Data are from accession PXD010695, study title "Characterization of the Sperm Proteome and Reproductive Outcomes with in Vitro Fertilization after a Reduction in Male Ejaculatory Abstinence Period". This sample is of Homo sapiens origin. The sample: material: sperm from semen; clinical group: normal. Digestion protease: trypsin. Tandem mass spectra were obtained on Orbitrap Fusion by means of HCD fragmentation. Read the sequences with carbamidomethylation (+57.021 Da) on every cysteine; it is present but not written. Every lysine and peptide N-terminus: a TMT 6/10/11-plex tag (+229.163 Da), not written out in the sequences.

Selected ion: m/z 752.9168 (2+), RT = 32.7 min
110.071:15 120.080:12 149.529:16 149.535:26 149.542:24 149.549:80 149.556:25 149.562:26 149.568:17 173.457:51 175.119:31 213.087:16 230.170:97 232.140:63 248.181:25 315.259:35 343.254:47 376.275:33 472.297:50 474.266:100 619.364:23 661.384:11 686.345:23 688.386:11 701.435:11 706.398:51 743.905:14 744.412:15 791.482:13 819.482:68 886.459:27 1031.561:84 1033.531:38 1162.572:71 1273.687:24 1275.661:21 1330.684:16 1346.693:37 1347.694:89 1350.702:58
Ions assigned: 175.119 y1 | 232.140 y2 | 474.266 y4 | 686.345 y6 | 886.459 y8 | 1033.531 y9 | 1162.572 y10 | 343.254 b1 | 472.297 b2 | 619.364 b3 | 706.398 b4 | 819.482 b5 | 1031.561 b7 | 1273.687 b9 | 688.386 b4-H2O | 315.259 a1 | 791.482 a5 | 743.905 precursor-H2O^2 | 213.087 int. PD | 120.080 immonium F | 230.170 cleaved tag | 744.412 precursor-H2O^2 13C
Rank 1: IEFSLPDLEGR
Assignment confidence: 99%
Other candidates: nothing close
Theoretical neutral mass: 1503.8136 Da
Precursor error: +3.6 ppm
Matched intensity: 61%
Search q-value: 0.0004
Protein's organism: Homo sapiens
Observed mass: 1503.819 Da